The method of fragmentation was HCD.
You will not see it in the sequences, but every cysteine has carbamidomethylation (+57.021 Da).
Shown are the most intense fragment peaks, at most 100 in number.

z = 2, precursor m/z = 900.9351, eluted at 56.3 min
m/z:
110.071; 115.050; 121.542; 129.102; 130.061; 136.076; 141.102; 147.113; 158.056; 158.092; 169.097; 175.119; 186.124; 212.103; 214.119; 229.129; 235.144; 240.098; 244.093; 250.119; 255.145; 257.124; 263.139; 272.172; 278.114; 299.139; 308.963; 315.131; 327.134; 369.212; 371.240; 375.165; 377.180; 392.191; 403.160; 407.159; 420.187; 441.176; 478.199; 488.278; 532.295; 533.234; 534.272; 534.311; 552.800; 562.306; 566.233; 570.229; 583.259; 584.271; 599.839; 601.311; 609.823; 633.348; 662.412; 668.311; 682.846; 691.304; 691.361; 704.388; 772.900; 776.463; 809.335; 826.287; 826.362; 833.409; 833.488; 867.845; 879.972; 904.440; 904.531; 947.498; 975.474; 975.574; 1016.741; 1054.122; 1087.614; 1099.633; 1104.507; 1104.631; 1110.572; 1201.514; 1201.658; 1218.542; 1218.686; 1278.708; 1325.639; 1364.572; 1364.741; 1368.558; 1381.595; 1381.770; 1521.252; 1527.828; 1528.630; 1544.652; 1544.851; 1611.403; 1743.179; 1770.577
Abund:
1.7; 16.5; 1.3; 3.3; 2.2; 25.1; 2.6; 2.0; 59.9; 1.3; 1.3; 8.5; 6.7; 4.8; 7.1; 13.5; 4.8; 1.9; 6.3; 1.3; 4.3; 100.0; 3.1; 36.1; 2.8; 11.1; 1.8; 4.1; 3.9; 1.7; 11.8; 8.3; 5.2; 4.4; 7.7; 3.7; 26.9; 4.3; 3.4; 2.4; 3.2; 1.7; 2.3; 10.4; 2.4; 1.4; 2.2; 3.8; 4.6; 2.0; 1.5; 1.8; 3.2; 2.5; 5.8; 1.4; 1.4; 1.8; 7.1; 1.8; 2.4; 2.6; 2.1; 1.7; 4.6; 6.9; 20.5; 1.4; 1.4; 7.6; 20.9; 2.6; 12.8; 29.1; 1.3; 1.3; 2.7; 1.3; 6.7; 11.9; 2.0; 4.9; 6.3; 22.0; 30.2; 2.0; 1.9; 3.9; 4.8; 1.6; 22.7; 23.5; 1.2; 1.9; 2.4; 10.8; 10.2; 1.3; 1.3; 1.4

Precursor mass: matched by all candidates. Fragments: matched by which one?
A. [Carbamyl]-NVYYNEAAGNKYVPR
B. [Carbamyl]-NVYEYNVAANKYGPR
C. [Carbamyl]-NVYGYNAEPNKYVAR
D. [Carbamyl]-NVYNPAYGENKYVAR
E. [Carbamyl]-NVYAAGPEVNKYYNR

A

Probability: 99%
Peak assignments: 130.061 -> a1+; 136.076 -> imm Y; 158.056 -> b1+; 158.092 -> y1-NH3+; 175.119 -> y1+; 229.129 -> a2+; 235.144 -> internal VY-CO; 240.098 -> b2-NH3+; 244.093 -> internal NE; 250.119 -> internal YN-CO; 255.145 -> y2-NH3+; 257.124 -> b2+; 263.139 -> internal VY; 272.172 -> y2+; 278.114 -> internal YN; 299.139 -> internal YY-CO; 315.131 -> internal NEA; 327.134 -> internal YY; 371.240 -> y3+; 392.191 -> a3+; 403.160 -> b3-NH3+; 407.159 -> internal YNE; 420.187 -> b3+; 441.176 -> internal YYN; 488.278 -> y9++; 534.311 -> y4+; 552.800 -> y10++; 566.233 -> b4-NH3+; 583.259 -> b4+; 601.311 -> y11-NH3++; 609.823 -> y11++; 682.846 -> y12-NH3++